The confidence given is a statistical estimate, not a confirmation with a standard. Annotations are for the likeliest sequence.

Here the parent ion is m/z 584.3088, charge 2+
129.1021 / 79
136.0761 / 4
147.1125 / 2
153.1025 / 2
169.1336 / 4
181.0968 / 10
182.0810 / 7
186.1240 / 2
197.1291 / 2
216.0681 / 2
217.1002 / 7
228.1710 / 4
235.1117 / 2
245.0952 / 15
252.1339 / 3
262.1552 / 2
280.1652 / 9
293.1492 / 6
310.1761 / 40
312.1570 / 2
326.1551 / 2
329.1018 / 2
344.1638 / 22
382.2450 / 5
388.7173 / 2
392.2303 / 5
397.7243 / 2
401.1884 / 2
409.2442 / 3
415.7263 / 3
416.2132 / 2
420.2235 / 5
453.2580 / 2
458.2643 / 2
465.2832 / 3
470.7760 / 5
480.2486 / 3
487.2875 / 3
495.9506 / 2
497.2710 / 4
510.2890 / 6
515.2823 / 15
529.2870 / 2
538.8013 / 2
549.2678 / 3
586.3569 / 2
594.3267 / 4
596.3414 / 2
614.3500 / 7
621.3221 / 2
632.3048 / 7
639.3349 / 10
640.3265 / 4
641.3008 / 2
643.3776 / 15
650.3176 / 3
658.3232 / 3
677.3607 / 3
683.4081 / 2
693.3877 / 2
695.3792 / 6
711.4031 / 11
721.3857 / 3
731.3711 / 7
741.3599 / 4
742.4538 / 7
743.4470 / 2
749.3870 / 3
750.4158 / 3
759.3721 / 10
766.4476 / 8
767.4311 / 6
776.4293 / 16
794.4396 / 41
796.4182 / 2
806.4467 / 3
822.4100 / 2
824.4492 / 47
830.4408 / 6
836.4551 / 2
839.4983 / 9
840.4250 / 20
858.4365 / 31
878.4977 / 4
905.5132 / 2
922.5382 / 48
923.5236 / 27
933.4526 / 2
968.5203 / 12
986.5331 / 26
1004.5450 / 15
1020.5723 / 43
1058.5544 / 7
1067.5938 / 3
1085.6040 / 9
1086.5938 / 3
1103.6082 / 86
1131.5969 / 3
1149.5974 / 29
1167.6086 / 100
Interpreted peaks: 182.0810 (y1 +Y); 310.1761 (y2 +K); 409.2442 (y3 +V); 510.2890 (y4 +T); 639.3349 (y5 +E); 767.4311 (y6 +K); 824.4492 (y7 +G); 923.5236 (y8 +V); 1020.5723 (y9 +P); 245.0952 (b2 +M[Oxidation]P); 344.1638 (b3 +V); 401.1884 (b4 +G); 658.3232 (b6 +KE); 759.3721 (b7 +T); 858.4365 (b8 +V); 986.5331 (b9 +K); 293.1492 (y2-NH3); 621.3221 (y5-H2O); 806.4467 (y7-H2O); 905.5132 (y8-H2O); 453.2580 (y8-H2O²⁺); 181.0968 (b2-CH4SO); 280.1652 (b3-CH4SO); 326.1551 (b3-H2O); 465.2832 (b5-CH4SO); 594.3267 (b6-CH4SO); 641.3008 (b6-NH3); 741.3599 (b7-H2O); 794.4396 (b8-CH4SO); 840.4250 (b8-H2O); 922.5382 (b9-CH4SO); 968.5203 (b9-H2O); 217.1002 (a2); 731.3711 (a7); 830.4408 (a8); 1167.6086 (parent); 382.2450 (internal PVGK); 416.2132 (internal GKET); 458.2643 (internal KETV); 136.0761 (immonium Y)
ID: M[Oxidation]PVGKETVKY
Posterior probability: 0.99
Modified residues: oxidation on M1
Mass error: +2.1 ppm
Intensity explained: 58%
Bonds covered: 9 of 9
Source protein: Endoribonuclease Dicer (DICER1, Q9UPY3)
Protein's organism: Homo sapiens
Precursor neutral mass: 1166.603 Da

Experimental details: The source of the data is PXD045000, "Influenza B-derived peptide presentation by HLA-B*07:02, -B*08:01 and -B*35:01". The sample derives from Homo sapiens. Experimental condition: strain: C1R.B*35:01; material: B-lymphoblastoid cells; genotype: transfected with HLA-B*35:01; treatment: uninfected; extract: HLA class I peptides immunopurified with W6/32 antibody; fraction: pool 2. The peptides were measured without protease digestion. The experiment used Q Exactive as its mass spectrometer.